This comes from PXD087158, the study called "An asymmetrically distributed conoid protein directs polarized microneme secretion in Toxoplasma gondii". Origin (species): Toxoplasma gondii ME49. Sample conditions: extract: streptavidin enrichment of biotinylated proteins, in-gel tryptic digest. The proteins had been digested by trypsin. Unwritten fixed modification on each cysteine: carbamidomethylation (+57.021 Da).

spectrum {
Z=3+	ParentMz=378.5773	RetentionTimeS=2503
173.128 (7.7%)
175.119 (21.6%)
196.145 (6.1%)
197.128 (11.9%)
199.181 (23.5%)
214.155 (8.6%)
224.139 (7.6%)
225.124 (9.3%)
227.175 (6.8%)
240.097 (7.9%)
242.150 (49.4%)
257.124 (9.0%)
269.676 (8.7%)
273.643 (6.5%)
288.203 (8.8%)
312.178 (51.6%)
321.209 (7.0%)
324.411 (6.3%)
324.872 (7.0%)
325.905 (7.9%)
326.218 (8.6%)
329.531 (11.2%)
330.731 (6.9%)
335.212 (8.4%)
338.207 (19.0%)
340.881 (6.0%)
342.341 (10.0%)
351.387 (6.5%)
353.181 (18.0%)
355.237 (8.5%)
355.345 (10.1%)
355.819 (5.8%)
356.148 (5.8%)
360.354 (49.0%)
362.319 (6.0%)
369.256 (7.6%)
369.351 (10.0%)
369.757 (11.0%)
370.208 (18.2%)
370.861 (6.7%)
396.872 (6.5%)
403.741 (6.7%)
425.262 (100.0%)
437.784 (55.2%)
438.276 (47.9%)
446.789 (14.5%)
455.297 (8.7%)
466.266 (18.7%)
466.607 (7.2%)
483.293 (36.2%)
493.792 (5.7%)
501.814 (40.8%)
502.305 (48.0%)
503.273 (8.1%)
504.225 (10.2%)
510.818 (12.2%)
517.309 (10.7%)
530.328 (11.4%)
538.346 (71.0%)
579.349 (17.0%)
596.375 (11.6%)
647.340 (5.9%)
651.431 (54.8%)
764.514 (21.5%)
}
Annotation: 175.119 y1, 312.178 y2, 425.262 y3, 538.346 y4, 269.676 y4++, 651.431 y5, 326.218 y5++, 764.514 y6, 446.789 y7++, 510.818 y8++, 340.881 y8+++, 242.150 b2, 370.208 b3, 483.293 b4, 596.375 b5, 438.276 y7-NH3++, 502.305 y8-NH3++, 224.139 b2-H2O, 225.124 b2-NH3, 353.181 b3-NH3, 466.266 b4-NH3, 579.349 b5-NH3, 214.155 a2, 455.297 a4, 199.181 internal LL-CO, 227.175 internal LL, 257.124 internal QQ, 355.237 internal QLL
Match: LQQLLLLHR
P(correct): 99%
Elemental formula: C52H92N16O12; Calculated mass: 1132.7081 Da; Explained intensity: 63%; Backbone bonds with an ion: 8 of 8; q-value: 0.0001; Source protein: Uncharacterized protein (TGME49_254570, S8GSZ6); Residues: 488-496